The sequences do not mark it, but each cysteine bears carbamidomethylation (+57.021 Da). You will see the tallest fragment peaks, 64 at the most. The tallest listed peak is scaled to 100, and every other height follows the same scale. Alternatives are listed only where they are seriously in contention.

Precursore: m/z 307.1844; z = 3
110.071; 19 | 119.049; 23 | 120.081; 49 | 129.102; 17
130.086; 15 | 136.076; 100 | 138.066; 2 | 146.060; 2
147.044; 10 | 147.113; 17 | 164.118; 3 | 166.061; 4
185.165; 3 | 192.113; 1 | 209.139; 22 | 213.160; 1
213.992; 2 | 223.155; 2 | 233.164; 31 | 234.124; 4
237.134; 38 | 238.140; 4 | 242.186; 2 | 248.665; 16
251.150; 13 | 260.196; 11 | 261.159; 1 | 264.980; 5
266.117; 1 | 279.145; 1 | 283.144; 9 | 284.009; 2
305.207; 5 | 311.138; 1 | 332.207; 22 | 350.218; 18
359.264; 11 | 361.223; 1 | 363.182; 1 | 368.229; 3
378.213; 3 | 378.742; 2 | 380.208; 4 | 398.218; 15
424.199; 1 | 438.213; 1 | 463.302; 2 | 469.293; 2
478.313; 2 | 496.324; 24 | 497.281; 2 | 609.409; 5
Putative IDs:
1. YFIHVLK (0.99)
Precursor mass error: -1.5 ppm | Protein match: Glycine N-methyltransferase (GNMT, Q14749) | Taxon: Homo sapiens | Measured neutral mass: 918.531 Da
Peak identities:
mz,ion
147.113,y1
260.196,y2
359.264,y3
496.324,y4
248.665,y4^2
609.409,y5
305.207,y5^2
378.742,y6^2
311.138,b2
129.102,y1-H2O
130.086,y1-NH3
242.186,y2-H2O
478.313,y4-H2O
378.213,b6-H2O^2
283.144,a2
185.165,int. VL-CO
209.139,int. HV-CO
213.160,int. VL
223.155,int. IH-CO
233.164,int. FI-CO
237.134,int. HV
251.150,int. IH
261.159,int. FI
350.218,int. IHV
398.218,int. FIH
463.302,int. IHVL
110.071,imm H
120.081,imm F
136.076,imm Y
238.140,int. HV iso1

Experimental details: The specimen is from Homo sapiens. The fragmentation method was HCD.